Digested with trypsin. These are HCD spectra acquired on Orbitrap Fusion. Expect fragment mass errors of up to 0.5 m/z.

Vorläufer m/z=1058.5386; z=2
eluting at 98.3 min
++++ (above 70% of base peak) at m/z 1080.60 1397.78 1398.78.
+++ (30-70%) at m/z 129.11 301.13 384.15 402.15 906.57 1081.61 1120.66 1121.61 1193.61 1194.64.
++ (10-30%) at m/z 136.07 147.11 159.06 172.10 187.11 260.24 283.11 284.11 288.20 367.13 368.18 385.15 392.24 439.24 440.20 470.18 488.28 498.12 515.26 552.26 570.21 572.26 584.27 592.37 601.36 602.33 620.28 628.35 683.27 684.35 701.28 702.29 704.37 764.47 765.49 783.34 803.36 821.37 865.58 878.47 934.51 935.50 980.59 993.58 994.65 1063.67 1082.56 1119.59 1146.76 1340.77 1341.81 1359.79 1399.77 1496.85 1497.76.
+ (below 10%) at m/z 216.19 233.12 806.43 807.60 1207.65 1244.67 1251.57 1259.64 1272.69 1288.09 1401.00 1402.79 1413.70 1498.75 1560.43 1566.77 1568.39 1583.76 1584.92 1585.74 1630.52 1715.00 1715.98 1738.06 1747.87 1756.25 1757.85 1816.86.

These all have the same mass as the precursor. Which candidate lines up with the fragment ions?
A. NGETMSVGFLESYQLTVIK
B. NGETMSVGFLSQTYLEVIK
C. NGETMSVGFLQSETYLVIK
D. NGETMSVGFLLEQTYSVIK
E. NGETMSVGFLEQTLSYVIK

Which one? B, NGETMSVGFLSQTYLEVIK. b and y ions matched in the spectrum: 15 for A, 20 for B, 16 for C, 14 for D and 14 for E.

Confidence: very strong
Fragment assignments: y1-H2O+ = 129.11 | immonium Y = 136.07 | y1+ = 147.11 | b2+ = 172.10 | y2+ = 260.24 | b3-H2O+ = 283.11 | b3-NH3+ = 284.11 | b3+ = 301.13 | b4-H2O+ = 384.15 | b4+ = 402.15 | y4+ = 488.28 | b5-H2O+ = 515.26 | y5+ = 601.36 | b6+ = 620.28 | b7-H2O+ = 701.28 | y6+ = 764.47 | y7+ = 865.58 | y8+ = 993.58 | y9+ = 1080.60 | y9+ M+1 = 1081.61 | y10+ = 1193.61 | y10+ M+1 = 1194.64 | b12+ = 1251.57 | y11+ = 1340.77 | y12+ = 1397.78 | y12+ M+1 = 1398.78 | y13+ = 1496.85 | b14-H2O+ = 1497.76 | y14-NH3+ = 1566.77 | y14+ = 1583.76 | y14+ M+1 = 1584.92 | y15+ = 1715.00 | y15+ M+1 = 1715.98 | b16+ = 1757.85